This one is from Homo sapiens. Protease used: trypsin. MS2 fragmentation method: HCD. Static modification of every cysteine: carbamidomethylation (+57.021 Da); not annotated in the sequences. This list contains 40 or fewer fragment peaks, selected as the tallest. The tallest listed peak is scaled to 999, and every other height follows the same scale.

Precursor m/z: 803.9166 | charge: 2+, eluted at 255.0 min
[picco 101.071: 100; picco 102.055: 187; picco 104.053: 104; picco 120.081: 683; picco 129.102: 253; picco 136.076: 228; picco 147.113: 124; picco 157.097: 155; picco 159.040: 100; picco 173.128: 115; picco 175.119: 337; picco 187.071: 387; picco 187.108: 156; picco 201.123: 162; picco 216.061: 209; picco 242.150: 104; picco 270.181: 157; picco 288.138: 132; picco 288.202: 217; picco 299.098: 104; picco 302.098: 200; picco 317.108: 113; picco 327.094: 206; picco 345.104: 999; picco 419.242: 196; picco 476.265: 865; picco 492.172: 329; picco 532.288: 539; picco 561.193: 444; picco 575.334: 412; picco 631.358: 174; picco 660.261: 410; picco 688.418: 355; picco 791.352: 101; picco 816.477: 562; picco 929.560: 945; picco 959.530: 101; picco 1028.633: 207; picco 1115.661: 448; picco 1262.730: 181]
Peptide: [+43.0058]-DGEFSVLQLVGMLR 99%
Theoretical neutral mass: 1605.8185 Da | Mass error: +0.1 ppm | Protein match: Ephrin type-A receptor 2 (EPHA2, P29317) | Position in protein: 708-721 | Taxon: Homo sapiens
Explained peaks: 101.071 immonium Q | 102.055 immonium E | 104.053 immonium M | 120.081 immonium F | 129.102 int(VG-CO) | 157.097 int(VG) | 159.040 b1 | 175.119 y1 | 187.071 int(GE) | 187.108 int(SV) | 216.061 b2 | 242.150 int(LQ) | 270.181 int(LVG) | 288.138 int(VGM) | 288.202 y2 | 317.108 a3 | 327.094 b3-H2O | 345.104 b3 | 419.242 y3 | 476.265 y4 | 492.172 b4 | 561.193 b5-H2O | 575.334 y5 | 660.261 b6-H2O | 688.418 y6 | 791.352 b7 | 816.477 y7 | 929.560 y8 | 1028.633 y9 | 1115.661 y10 | 1262.730 y11